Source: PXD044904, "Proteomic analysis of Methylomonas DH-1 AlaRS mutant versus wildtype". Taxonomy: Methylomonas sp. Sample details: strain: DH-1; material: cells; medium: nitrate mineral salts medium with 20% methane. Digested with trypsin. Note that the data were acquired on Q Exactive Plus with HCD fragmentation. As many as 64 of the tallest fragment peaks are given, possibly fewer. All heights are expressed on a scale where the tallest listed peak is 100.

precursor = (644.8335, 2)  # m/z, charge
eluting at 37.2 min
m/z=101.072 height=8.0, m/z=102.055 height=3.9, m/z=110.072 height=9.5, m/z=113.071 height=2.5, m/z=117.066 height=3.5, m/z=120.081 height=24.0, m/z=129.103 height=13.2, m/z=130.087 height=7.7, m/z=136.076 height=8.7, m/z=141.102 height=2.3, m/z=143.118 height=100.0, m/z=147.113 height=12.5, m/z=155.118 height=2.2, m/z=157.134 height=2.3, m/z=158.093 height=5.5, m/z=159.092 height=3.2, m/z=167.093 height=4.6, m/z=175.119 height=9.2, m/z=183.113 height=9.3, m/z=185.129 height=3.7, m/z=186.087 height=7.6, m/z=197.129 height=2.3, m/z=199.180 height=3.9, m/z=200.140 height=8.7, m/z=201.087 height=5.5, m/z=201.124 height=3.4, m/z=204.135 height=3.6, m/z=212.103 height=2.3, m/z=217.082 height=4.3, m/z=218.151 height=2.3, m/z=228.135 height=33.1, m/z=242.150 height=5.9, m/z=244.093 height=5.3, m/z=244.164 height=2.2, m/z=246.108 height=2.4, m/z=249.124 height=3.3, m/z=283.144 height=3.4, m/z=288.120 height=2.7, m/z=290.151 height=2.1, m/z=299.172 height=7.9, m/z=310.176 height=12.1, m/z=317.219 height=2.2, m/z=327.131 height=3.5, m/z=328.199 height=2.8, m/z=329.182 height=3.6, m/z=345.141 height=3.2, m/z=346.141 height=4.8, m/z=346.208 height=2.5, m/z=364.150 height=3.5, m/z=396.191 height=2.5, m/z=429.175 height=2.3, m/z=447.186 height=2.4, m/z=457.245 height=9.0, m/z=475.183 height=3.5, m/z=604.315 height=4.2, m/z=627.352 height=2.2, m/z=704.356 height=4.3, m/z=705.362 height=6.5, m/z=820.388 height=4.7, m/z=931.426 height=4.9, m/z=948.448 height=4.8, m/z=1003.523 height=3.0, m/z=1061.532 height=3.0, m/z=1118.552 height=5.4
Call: [+57.0215]-LGIQDTFFYK
Estimated confidence: very likely
Not ruled out: none close
Elemental formula: C62H89N13O17
Theoretical neutral mass: 1287.6499 Da
Explained intensity: 70%
Cleavages seen: 9 of 9
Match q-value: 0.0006
Residues the ladder does not order: none
Ions assigned: 101.072 imm(Q) | 120.081 imm(F) | 129.103 y1-H2O | 130.087 y1-NH3 | 136.076 imm(Y) | 143.118 a1 | 147.113 y1 | 200.140 a2 | 217.082 internal DT | 228.135 b2 | 242.150 internal IQ | 244.093 internal QD | 249.124 internal TF | 299.172 internal GIQ | 310.176 y2 | 327.131 internal QDT-H2O | 345.141 internal QDT | 346.141 internal DTF-H2O | 364.150 internal DTF | 396.191 internal TFF | 457.245 y3 | 604.315 y4 | 705.362 y5 | 820.388 y6 | 931.426 y7-NH3 | 948.448 y7 | 1061.532 y8 | 1118.552 y9